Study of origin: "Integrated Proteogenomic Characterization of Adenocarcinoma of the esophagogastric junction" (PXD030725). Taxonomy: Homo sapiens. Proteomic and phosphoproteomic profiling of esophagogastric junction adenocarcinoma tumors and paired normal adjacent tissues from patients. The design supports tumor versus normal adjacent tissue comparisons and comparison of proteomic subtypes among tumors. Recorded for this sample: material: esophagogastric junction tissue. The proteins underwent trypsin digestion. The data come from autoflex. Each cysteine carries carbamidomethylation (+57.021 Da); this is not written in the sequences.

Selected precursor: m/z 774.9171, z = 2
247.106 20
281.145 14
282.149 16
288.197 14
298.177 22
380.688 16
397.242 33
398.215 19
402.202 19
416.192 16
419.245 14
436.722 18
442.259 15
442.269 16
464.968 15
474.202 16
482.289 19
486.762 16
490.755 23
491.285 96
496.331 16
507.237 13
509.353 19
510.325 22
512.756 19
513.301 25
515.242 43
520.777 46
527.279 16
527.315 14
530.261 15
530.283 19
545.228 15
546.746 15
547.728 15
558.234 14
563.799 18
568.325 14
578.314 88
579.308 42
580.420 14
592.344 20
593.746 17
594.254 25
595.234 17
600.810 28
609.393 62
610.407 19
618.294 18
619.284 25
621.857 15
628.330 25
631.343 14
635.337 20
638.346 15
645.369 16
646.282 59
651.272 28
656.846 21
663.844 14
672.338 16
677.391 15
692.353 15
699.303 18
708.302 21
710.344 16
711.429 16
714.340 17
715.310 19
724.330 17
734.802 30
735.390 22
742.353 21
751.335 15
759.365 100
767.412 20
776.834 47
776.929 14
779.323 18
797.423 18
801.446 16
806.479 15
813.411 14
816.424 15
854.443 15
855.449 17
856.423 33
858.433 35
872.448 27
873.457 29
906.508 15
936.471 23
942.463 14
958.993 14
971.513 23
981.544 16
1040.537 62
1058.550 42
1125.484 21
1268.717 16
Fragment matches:
- y_2, 281.15
- y_4, 491.29
- y_5, 578.31
- y_6, 677.39
- b_6, 646.28
- b_7, 759.37
- b_8, 872.45
- b_9, 971.51
- b_10, 1058.55
- b_7-NH3, 742.35
- b_8-H2O, 854.44
- b_10-H2O, 1040.54
- int(SPL), 298.18
- int(LVSP), 397.24
- b_8-H2O iso1, 855.45
- b_8 iso1, 873.46
Candidate: IMDATNILVSPLVY
ID confidence: 0.90
PTMs: none
Theoretical neutral mass: 1547.8269 Da
Share of listed intensity explained: 29%
Backbone bonds with an ion: 6 of 13
From protein: Signal transducer and activator of transcription 3 (STAT3, P40763)
Residues: 659-672
Species: Homo sapiens
Stretches of unproven order: I1-N6, P11-L12, V13-Y14